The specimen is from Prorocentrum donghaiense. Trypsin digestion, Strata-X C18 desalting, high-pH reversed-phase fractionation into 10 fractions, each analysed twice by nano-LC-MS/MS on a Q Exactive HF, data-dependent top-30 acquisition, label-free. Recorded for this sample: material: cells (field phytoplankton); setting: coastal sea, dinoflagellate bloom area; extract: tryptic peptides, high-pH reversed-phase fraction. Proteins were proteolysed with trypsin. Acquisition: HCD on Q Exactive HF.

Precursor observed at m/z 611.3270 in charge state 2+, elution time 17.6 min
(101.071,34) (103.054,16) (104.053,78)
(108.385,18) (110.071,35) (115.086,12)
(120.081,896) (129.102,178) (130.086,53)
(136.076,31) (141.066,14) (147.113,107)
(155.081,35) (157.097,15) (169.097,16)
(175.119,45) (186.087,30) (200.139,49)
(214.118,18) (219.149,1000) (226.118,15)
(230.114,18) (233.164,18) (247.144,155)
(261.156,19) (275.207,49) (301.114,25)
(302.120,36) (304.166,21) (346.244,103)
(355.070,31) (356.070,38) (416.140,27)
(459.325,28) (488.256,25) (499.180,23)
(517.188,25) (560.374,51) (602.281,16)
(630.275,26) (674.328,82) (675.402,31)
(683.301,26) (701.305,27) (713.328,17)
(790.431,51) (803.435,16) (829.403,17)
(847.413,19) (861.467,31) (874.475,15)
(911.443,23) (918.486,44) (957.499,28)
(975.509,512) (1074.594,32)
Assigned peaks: y1 147.113, y2 275.207, y3 346.244, y4 459.325, y5 560.374, y6 675.402, y7 790.431, y8 861.467, y9 918.486, y10 975.509, y10++ 488.256, b2 247.144, b3 304.166, y1-H2O 129.102, y1-NH3 130.086, y10-H2O 957.499, a2 219.149, VG internal 157.097, GGA internal 186.087, AK internal 200.139, VGG internal 214.118, GGAD internal 301.114, immonium F 120.081
Leading candidate: FVGGADDTIAKK [0.99]
Elemental formula: C54H88N14O18
Theoretical neutral mass: 1220.6401 Da
Intensity explained: 80%
Backbone bonds with an ion: 10 of 11
Stretches of unproven order: F1-V2